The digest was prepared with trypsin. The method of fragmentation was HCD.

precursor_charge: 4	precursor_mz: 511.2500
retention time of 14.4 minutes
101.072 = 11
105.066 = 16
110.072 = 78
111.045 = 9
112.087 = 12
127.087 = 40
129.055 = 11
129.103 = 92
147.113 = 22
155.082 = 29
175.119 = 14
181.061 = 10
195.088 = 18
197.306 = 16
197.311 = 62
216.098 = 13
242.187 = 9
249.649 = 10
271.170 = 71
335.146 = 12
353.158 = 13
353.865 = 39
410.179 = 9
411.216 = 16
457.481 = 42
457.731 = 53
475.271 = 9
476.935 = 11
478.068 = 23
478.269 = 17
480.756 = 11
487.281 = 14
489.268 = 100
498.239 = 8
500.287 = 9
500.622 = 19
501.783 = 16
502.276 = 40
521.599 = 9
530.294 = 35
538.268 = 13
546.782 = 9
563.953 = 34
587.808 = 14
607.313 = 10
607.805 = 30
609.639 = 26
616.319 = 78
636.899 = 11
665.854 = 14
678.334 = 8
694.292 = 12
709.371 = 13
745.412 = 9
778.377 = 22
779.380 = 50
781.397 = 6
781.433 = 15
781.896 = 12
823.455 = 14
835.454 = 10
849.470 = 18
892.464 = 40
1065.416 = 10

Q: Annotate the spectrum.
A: y11^2+ at 616.319; immonium H at 110.072; y18^4+ iso1 at 457.731; y18^4+ at 457.481; y9^3+ at 353.865; y9^2+ at 530.294; y17^3+ at 563.953; y11-17^2+ at 607.805; y18^3+ at 609.639; y11^3+ at 411.216; y10^2+ at 587.808; y12^2+ at 665.854; y1 at 175.119; y13^2+ at 709.371; b3 at 353.158; b2 at 216.098; b3-18 at 335.146; b8-18 at 694.292; immonium R-17 at 112.087; immonium Q at 101.072; y11-18^2+ at 607.313; b4 at 410.179; y6 at 745.412; y15^2+ at 781.397

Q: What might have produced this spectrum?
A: SQHGAGSSVGDASRPPYRGR (probable)